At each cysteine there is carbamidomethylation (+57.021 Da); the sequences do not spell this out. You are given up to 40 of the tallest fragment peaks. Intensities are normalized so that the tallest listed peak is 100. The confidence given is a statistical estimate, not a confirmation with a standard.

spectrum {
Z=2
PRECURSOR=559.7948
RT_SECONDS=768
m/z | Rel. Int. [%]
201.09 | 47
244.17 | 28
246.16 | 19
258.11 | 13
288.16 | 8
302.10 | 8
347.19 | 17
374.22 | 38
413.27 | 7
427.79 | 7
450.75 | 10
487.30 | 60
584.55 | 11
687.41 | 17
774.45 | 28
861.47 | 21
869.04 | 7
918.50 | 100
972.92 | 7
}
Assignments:
246.16	y2 +AR
374.22	y3 +Q
487.30	y4 +I
687.41	y5 +K(+72.02)
774.45	y6 +S
861.47	y7 +S
918.50	y8 +G
201.09	b2 +AE
258.11	b3 +G
450.75	y8-H2O++
288.16	int. SK(+72.02)
Candidate: AEGSSK(+72.02)IQAR, good, 90%
Calculated monoisotopic mass: 1117.5728 Da
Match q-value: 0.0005
From protein: ELL-associated factor 1 (EAF1, Q96JC9)
Protein positions: 113-122
Neutral mass: 1117.575 Da

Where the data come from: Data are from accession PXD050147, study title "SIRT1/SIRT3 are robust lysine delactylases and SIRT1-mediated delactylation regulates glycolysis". The sample was taken from Homo sapiens. Conditions of this sample: strain: HepG2; material: cells; health: hepatoblastoma; genotype: wild type; extract: lysine lactylation peptide enrichment (pan anti-Kla). The proteins had been digested by trypsin. The fragmentation method was HCD, and the measurements were made on Q Exactive HF.